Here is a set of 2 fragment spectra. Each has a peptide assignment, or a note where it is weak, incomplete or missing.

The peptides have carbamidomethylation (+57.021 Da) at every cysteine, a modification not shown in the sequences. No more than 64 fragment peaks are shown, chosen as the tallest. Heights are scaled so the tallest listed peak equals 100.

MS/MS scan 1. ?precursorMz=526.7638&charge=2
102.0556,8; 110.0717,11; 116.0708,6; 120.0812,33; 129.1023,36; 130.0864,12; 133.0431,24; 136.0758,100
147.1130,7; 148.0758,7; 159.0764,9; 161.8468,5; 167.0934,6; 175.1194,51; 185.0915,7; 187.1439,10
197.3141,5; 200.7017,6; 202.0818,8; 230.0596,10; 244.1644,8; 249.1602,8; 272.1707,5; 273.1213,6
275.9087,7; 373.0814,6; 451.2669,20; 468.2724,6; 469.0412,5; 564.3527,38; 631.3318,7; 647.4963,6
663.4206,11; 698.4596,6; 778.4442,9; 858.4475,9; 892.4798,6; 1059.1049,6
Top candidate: CNN[Deamidated]VLYIR
Match probability: 75%
Competing matches: CN[Deamidated]NVLYIR [25%]
The peaks do not settle the modification site.
Fragment assignments, assuming the first: 175.1194 [y1+], 451.2669 [y3+], 564.3527 [y4+], 663.4206 [y5+], 778.4442 [y6+], 373.0814 [b3-NH3+], 133.0431 [a1+], 136.0758 [immonium Y]

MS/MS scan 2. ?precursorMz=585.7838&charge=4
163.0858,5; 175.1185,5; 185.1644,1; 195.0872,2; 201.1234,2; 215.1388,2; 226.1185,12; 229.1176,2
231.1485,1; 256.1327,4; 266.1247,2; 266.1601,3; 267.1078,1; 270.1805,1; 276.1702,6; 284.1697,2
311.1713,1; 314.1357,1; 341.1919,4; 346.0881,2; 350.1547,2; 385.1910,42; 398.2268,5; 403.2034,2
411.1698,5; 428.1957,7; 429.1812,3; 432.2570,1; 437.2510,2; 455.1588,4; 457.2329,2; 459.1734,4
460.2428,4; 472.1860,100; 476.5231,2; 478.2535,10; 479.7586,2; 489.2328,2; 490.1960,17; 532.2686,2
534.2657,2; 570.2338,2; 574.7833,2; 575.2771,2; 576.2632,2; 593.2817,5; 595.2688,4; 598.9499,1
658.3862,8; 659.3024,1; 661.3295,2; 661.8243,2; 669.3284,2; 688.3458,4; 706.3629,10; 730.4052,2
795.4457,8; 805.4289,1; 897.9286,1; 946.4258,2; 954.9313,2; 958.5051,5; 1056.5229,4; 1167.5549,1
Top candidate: [Carbamyl]-FKLDDDLEHQGGHVLDHGHK
Match probability: 90%
Calculated mass: 2339.1043 Da | Mass error: +0.8 ppm
Fragment assignments: 284.1697 [y2+], 341.1919 [y3+], 478.2535 [y4+], 593.2817 [y5+], 706.3629 [y6+], 805.4289 [y7+], 1056.5229 [y10+], 661.3295 [y12++], 954.9313 [y17++], 432.2570 [b3+], 266.1601 [y2-H2O+], 460.2428 [y4-H2O+], 575.2771 [y5-H2O+], 576.2632 [y5-NH3+], 688.3458 [y6-H2O+], 1167.5549 [y11-NH3+], 946.4258 [y17-NH3++], 163.0858 [a1+]

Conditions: Source organism: Homo sapiens. Cleavage enzyme: trypsin. Frag. method: HCD.